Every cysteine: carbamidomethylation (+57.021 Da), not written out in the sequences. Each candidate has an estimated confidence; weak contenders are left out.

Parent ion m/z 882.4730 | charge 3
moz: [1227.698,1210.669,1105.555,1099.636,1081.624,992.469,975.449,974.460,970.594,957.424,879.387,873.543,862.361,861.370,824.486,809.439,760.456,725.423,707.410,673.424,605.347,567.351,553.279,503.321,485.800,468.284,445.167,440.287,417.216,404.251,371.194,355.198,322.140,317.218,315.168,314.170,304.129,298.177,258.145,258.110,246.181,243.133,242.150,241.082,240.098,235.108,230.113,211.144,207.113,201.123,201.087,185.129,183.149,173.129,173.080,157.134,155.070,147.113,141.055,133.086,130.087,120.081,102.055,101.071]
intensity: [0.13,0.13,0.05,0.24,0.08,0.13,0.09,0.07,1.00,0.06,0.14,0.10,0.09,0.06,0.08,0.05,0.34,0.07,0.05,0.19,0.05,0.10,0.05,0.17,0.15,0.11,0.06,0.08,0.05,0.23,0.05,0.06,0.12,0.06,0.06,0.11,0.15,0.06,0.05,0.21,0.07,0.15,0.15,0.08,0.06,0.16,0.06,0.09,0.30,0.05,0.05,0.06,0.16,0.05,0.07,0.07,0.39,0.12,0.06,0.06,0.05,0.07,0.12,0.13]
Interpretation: SFSLNSNEILEALQEPLSGIVSAVK
Estimated confidence: very strong, 99%
Alternative assignments: none close
Chemical formula: C117H193N29O40; Mass error: +0.5 ppm; Intensity explained: 86%; Bond coverage: 16 of 24; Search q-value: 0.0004; Neutral mass: 2644.397 Da; Order taken from the database: S1-F2, L4-E8, E11-L13, G19-I20
Fragment annotation: [(147.113, "y1"), (246.181, "y2"), (317.218, "y3"), (404.251, "y4"), (503.321, "y5"), (673.424, "y7"), (760.456, "y8"), (873.543, "y9"), (970.594, "y10"), (485.800, "y10²⁺"), (1099.636, "y11"), (1227.698, "y12"), (235.108, "b2"), (322.140, "b3"), (879.387, "b8"), (992.469, "b9"), (1105.555, "b10"), (130.087, "y1-NH3"), (1081.624, "y11-H2O"), (1210.669, "y12-NH3"), (605.347, "y12-H2O²⁺"), (304.129, "b3-H2O"), (417.216, "b4-H2O"), (861.370, "b8-H2O"), (862.361, "b8-NH3"), (974.460, "b9-H2O"), (975.449, "b9-NH3"), (207.113, "a2"), (157.134, "internal AL-CO"), (173.129, "internal SL-CO"), (183.149, "internal PL-CO"), (185.129, "internal AL"), (201.087, "internal EA"), (201.123, "internal SL"), (211.144, "internal PL"), (230.113, "internal QE-CO"), (240.098, "internal QE-H2O"), (242.150, "internal LQ"), (243.133, "internal EI"), (258.110, "internal QE"), (258.145, "internal LSG"), (298.177, "internal PLS"), (314.170, "internal LEA"), (315.168, "internal SLN"), (355.198, "internal PLSG"), (371.194, "internal LQE"), (445.167, "internal NSNE"), (468.284, "internal PLSGI"), (567.351, "internal PLSGIV"), (101.071, "immonium Q"), (102.055, "immonium E"), (120.081, "immonium F")]

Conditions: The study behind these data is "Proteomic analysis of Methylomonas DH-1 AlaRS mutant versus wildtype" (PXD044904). Source species: Methylomonas sp. For digestion, trypsin was used. Peptides were fragmented with HCD and the spectra were recorded on Q Exactive Plus.